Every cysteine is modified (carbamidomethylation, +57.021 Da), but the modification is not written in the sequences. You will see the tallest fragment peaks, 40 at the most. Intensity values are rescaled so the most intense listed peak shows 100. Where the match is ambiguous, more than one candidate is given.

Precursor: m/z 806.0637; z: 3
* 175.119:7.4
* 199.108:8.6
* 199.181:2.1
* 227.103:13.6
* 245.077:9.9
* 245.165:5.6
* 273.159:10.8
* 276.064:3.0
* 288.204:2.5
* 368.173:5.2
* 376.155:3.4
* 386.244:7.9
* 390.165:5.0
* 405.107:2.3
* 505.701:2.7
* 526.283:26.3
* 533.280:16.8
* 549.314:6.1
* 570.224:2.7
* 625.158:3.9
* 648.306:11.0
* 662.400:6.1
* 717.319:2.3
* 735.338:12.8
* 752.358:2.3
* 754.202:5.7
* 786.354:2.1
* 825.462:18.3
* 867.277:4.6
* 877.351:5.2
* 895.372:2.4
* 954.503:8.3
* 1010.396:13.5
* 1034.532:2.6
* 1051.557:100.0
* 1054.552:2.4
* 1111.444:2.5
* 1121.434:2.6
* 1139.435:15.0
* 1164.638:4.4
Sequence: [Delta:H(2)C(2)]-VFIM[Oxidation]DSCDELIPEYLNFIR [90%]
Modified residues: an acetaldehyde adduct on the N-terminus and oxidation on M4
Calculated mass: 2415.1491 Da
Mass error: +8.4 ppm
Intensity explained: 90%
Bond coverage: 16 of 18
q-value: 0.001
From protein: Heat shock protein HSP 90-beta (HSP90AB1, P08238)
Organism: Homo sapiens
Observed mass: 2415.169 Da
Fragment assignments: y(8) at 1051.557 | y(8)^2+ at 526.283 | y(6) at 825.462 | b(4) at 533.280 | b(9) at 1139.435 | int. PE at 227.103 | b(8) at 1010.396 | b(6) at 735.338 | b(5) at 648.306 | b(2) at 273.159 | int. DE at 245.077 | int. PE-28 at 199.108 | y(7) at 954.503 | b(3) at 386.244 | y(1) at 175.119 | y(4) at 549.314 | y(5) at 662.400 | a(2) at 245.165 | b(7)-18 at 877.351 | int. PEY at 390.165 | y(9) at 1164.638 | int. IM[Oxidation]D at 376.155 | int. CD at 276.064 | y(8)-17 at 1034.532 | b(9)-18 at 1121.434 | y(2) at 288.204 | a(9) at 1111.444 | b(7) at 895.372 | int. CDE at 405.107

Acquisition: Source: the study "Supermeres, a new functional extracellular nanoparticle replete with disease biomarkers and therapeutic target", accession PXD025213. Sample source (organism): Homo sapiens. The digestion used trypsin. Spectra were recorded on Q Exactive Plus using HCD fragmentation.